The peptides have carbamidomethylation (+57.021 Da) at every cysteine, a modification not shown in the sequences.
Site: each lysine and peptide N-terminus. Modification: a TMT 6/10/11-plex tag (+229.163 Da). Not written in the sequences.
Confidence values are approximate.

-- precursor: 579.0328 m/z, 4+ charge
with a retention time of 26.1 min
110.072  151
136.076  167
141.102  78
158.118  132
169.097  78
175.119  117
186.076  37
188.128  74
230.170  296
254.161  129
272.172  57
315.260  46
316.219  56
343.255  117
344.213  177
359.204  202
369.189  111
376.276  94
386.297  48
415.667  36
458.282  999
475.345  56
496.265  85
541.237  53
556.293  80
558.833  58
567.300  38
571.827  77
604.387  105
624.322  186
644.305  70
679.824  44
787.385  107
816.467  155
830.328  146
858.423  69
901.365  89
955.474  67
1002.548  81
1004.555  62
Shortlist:
1. LDPRN[+0.9840]GDSSDAPAYGAHPSR (prob. 85%)
Mods: deamidation on N5 | Error: +1.6 ppm | Intensity explained: 66% | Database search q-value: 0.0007 | Protein match: Torsin-1A-interacting protein 1 (Tor1aip1, Q921T2) | Species: Mus musculus | Order taken from the database: P3-D10, P18-S19
Peaks accounted for: 175.119 y1, 359.204 y3, 496.265 y4, 567.300 y5, 624.322 y6, 787.385 y7, 858.423 y8, 955.474 y9, 343.255 b1, 458.282 b2, 644.305 b10^2, 679.824 b11^2, 315.260 a1, 141.102 int AP-28, 169.097 int AP, 254.161 int PR, 369.189 int DPR, 541.237 int PRN[+0.9840]GD, 110.072 imm H, 136.076 imm Y, 230.170 cleaved tag

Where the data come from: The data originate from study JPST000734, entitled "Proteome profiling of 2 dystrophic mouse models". The analysed material came from Mus musculus. Sample conditions: strain: C57BL/6 background; material: tibialis anterior muscle; health: mixed: healthy and Duchenne muscular dystrophy models; time: 16 weeks of age; multiplexed genotypes: wild type, mdx, mdx52 (3 mice each); fraction: IEF fraction 38. Digestion protease: trypsin. Acquisition: HCD on Q Exactive.